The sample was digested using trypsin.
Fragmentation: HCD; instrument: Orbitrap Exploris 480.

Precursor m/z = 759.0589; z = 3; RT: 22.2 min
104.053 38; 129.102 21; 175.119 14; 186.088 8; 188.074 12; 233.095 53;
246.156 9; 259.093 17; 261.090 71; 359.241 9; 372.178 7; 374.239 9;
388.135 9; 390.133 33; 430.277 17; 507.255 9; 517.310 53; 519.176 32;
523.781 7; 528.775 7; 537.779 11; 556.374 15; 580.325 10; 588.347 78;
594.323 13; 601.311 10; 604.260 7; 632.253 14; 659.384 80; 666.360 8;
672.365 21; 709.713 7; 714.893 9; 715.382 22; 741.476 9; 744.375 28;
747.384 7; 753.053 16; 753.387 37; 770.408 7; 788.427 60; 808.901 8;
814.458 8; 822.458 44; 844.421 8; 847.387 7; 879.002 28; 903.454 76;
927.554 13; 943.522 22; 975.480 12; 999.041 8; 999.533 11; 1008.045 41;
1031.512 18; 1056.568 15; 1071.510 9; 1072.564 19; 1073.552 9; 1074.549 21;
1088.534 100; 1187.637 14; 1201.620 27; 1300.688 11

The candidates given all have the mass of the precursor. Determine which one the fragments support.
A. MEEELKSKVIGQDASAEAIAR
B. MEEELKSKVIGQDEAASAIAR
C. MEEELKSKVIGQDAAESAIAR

The answer is B, MEEELKSKVIGQDEAASAIAR. Ion types: b and y; matched: 28 for A, 32 for B and 29 for C.

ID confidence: near certain
Fragment matches: 104.05: imm. M; 175.12: y1; 186.09: int GQ; 233.10: a2; 246.16: y2; 259.09: int EE; 261.09: b2; 359.24: y3; 372.18: int EEL; 388.14: int EEE; 390.13: b3; 430.28: y4; 507.26: y10-18(2+); 517.31: y5; 519.18: b4; 528.78: b9-18(2+); 537.78: b9(2+); 588.35: y6; 594.32: b10(2+); 601.31: y12(2+); 659.38: y7; 672.37: y19(3+); 714.89: y14(2+); 715.38: y20(3+); 744.38: b13(2+); 753.05: precursor-18(3+); 753.39: precursor-17(3+); 788.43: y8; 808.90: b14(2+); 822.46: y16(2+); 844.42: b15(2+); 847.39: b7; 879.00: y17(2+); 903.45: y9; 943.52: y18(2+); 975.48: b8; 999.04: y19-18(2+); 999.53: y19-17(2+); 1008.05: y19(2+); 1031.51: y10; 1071.51: y11-17; 1072.56: y20(2+); 1074.55: b9; 1088.53: y11; 1187.64: b10; 1201.62: y12; 1300.69: y13